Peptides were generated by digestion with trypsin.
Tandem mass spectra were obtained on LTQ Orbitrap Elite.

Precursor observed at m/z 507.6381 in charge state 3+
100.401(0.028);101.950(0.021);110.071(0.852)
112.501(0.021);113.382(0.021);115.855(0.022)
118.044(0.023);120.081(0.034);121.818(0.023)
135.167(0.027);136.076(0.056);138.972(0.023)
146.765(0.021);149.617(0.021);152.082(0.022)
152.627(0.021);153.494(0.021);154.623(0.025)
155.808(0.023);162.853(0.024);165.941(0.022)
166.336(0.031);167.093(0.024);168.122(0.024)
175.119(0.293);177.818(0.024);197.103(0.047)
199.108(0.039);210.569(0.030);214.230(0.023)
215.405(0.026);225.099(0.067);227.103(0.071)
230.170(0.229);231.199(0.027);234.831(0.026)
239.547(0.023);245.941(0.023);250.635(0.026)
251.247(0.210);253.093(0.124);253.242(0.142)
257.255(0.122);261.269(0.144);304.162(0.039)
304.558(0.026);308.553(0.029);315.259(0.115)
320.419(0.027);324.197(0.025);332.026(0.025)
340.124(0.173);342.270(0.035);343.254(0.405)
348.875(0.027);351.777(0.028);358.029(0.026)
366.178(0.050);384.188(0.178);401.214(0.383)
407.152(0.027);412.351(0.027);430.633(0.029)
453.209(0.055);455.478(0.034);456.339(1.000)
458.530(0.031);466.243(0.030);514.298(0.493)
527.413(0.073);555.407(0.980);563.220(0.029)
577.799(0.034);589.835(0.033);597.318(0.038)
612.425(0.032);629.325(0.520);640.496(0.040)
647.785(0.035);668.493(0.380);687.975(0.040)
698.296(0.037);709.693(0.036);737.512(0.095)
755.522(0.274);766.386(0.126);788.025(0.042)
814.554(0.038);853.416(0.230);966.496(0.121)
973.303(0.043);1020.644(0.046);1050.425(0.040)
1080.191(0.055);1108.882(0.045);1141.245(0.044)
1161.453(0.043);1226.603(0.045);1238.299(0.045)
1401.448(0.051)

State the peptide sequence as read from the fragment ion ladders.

Precursor m/z 507.6381, charge 3+, neutral mass 1519.892 Da.

y ions read from the C-terminal end; the starting point is water plus a proton (19.018):
y1 175.119: +156.101 = R
y2 304.162: +129.043 = E
y3 401.214: +97.052 = P
y4 514.298: +113.084 = L/I
y5 629.325: +115.027 = D
y6 766.386: +137.061 = H
y7 853.416: +87.030 = S
y8 966.496: +113.080 = L/I
Interval from the last y ion to the full peptide (MH+): 554.40 = a gap, left open

From the N-terminus, the b series, with one proton (1.007) as its origin:
b1 343.254: +342.247 = L/I with the terminal +229.16
b2 456.339: +113.085 = L/I
b3 555.407: +99.068 = V
b4 668.493: +113.086 = L/I
b5 755.522: +87.029 = S

The peptide (tmt)-ILVISHDIPER is the match, with a theoretical mass of 1519.893 Da. The steps do not tell L from I, so the letters chosen there are not shown by the ladders.

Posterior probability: 0.99
Peak labels: 110.071 imm. H | 175.119 y1 | 197.103 internal SH-CO | 199.108 internal PE-CO | 225.099 internal SH | 227.103 internal PE | 230.170 whole tag | 253.093 internal HD | 304.162 y2 | 315.259 a1 | 340.124 internal SHD | 343.254 b1 | 366.178 internal HDI | 384.188 y3-NH3 | 401.214 y3 | 453.209 internal ISHD | 456.339 b2 | 514.298 y4 | 527.413 a3 | 555.407 b3 | 589.835 y10++ | 629.325 y5 | 640.496 a4 | 668.493 b4 | 737.512 b5-H2O | 755.522 b5 | 766.386 y6 | 853.416 y7 | 966.496 y8